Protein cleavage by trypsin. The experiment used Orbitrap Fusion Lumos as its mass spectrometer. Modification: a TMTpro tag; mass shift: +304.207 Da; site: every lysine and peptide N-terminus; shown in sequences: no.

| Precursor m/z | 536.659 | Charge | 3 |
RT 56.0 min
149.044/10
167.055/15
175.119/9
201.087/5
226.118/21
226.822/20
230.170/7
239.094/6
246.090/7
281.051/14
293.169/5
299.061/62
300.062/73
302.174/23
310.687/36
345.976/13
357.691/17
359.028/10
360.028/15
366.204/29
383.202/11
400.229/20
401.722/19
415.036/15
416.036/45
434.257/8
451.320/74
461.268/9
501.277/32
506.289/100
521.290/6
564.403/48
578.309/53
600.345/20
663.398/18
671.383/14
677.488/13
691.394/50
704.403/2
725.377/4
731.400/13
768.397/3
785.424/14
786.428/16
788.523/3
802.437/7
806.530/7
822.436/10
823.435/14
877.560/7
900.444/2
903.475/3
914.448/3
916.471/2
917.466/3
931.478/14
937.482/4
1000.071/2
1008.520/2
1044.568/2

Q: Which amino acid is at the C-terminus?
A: Lysine, i.e. K.

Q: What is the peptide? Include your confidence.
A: SNPQAELIK 99%

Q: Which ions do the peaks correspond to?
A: 506.289 b2+, 451.320 y1+, 564.403 y2+, 600.345 y8-NH3++, 931.478 b6+, 677.488 y3+, 731.400 b4+, 802.437 b5+, 877.560 y5+, 806.530 y4+, 914.448 b6-NH3+, 788.523 y4-H2O+, 1044.568 b7+
Probable co-eluting peptide: ESGLMNAVTPQR [z=3] - 175.119 y1+, 400.229 y3+, 501.277 y4+, 521.290 b2+, 578.309 b3+, 671.383 y6+, 691.394 b4+, 785.424 y7+, 822.436 b5+, 916.471 y8+